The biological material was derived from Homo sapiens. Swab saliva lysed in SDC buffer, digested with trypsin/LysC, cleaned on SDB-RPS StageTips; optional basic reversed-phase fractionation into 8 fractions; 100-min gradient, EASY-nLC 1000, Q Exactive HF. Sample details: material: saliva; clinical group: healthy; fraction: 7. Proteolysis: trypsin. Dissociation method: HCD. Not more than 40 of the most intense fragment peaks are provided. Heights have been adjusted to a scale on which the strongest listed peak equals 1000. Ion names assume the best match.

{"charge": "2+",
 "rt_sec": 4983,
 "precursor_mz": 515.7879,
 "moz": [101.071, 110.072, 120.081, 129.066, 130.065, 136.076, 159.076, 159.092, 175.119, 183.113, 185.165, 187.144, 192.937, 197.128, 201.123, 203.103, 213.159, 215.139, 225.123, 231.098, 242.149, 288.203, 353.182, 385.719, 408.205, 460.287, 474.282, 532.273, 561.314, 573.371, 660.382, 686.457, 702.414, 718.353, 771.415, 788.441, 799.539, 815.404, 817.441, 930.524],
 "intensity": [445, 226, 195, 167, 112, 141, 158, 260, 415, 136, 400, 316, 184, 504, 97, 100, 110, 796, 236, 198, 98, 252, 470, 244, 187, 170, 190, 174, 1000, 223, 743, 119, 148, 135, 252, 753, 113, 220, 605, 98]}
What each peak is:
175.119 → y1
288.203 → y2
474.282 → y3
561.314 → y4
660.382 → y5
788.441 → y6
771.415 → y6-NH3
385.719 → y6-H2O(2+)
225.123 → b2-H2O
353.182 → b3-H2O
215.139 → a2
242.149 → int(IQ)
101.071 → immonium Q
159.092 → immonium W
ID: Q(deam)IQVSWLR (0.95)
Chemical formula: C47H75N13O13
Monoisotopic mass: 1029.5607 Da
Share of listed intensity explained: 54%
Protein match: Immunoglobulin heavy constant mu (IGHM, P01871)
Protein positions: 143-150
Protein's organism: Homo sapiens